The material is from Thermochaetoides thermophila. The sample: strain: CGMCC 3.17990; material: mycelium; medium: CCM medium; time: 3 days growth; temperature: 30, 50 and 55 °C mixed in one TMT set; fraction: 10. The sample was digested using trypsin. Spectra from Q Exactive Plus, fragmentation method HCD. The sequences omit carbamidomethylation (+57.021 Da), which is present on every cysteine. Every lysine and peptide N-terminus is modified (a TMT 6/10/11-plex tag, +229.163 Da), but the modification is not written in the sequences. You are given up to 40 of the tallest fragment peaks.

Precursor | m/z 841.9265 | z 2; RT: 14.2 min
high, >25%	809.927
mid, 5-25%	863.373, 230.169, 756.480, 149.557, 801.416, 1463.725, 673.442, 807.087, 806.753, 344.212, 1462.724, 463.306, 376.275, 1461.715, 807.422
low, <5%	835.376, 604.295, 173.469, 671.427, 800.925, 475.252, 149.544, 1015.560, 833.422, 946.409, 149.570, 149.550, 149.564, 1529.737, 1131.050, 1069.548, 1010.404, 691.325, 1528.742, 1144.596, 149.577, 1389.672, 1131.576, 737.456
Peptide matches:
1. NMESGDM[Oxidation]PISK | 99%
PTMs: oxidation on M7
Calculated mass: 1681.8421 Da
Mass error: -2.2 ppm
Matched intensity: 66%
Cleavages seen: 8 of 10
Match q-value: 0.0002
Source protein: 2-oxoglutarate dehydrogenase, mitochondrial (CTHT_0001270, G0RZ09)
Protein positions: 95-105
Protein's organism: Chaetomium thermophilum
Order taken from the database: G5-D6, P8-I9
Annotation: y1+ (376.275), y2+ (463.306), y4+ (673.442), b1+ (344.212), b2+ (475.252), b3+ (604.295), b4+ (691.325), b6+ (863.373), b7+ (1010.404), y5-CH4SO+ (756.480), y8-CH4SO+ (1015.560), y9-CH4SO+ (1144.596), b7-CH4SO+ (946.409), a6+ (835.376), prec-CH4SO++ (809.927), cleaved tag (230.169)